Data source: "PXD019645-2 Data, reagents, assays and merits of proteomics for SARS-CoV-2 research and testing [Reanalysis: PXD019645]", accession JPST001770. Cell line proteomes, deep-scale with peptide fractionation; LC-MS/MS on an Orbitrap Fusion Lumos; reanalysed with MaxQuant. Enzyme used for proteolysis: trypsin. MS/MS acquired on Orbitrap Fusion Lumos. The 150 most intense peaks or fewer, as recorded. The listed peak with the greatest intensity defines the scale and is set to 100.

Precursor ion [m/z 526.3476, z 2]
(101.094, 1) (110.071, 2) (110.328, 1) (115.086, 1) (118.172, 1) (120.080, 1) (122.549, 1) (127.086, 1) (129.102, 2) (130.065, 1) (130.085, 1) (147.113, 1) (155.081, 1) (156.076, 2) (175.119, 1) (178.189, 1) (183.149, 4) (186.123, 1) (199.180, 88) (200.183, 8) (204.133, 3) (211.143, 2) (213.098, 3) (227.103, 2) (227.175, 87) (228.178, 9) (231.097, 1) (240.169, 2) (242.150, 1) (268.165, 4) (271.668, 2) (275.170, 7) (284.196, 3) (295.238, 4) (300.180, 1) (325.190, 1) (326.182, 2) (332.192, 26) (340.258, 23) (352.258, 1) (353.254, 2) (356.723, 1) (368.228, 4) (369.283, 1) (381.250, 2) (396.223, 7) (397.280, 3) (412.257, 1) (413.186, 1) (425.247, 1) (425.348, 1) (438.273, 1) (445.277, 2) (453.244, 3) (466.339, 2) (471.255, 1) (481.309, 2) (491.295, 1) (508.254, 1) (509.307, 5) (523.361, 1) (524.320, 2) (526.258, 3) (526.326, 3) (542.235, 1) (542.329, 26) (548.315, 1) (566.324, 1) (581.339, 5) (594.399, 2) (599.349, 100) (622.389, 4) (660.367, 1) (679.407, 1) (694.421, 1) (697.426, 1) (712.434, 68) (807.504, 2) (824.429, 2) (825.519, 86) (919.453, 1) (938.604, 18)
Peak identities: 147.113 -> y1 +K | 204.133 -> y2 +G | 275.170 -> y3 +A | 332.192 -> y4 +G | 445.277 -> y5 +I | 542.329 -> y6 +P | 271.668 -> y6++ | 599.349 -> y7 +G | 300.180 -> y7++ | 712.434 -> y8 +L | 356.723 -> y8++ | 825.519 -> y9 +L | 938.604 -> y10 +L | 227.175 -> b2 +IL | 340.258 -> b3 +L | 129.102 -> y1-H2O | 130.085 -> y1-NH3 | 186.123 -> y2-H2O | 199.180 -> a2 | 127.086 -> internal GP-CO | 155.081 -> internal GP | 183.149 -> internal PI-CO | 211.143 -> internal PI | 242.150 -> internal IGA | 268.165 -> internal LGP | 284.196 -> internal LLG | 381.250 -> internal LLGP | 396.223 -> internal PIGAG | 397.280 -> internal LLLG | 200.183 -> a2 13C | 228.178 -> b2 13C
Candidate peptides: {"ILLLGPIGAGK": "99%"}
Elemental formula: C50H90N12O12
Calculated monoisotopic mass: 1050.6801 Da
Intensity explained: 87%
Residues the ladder does not order: none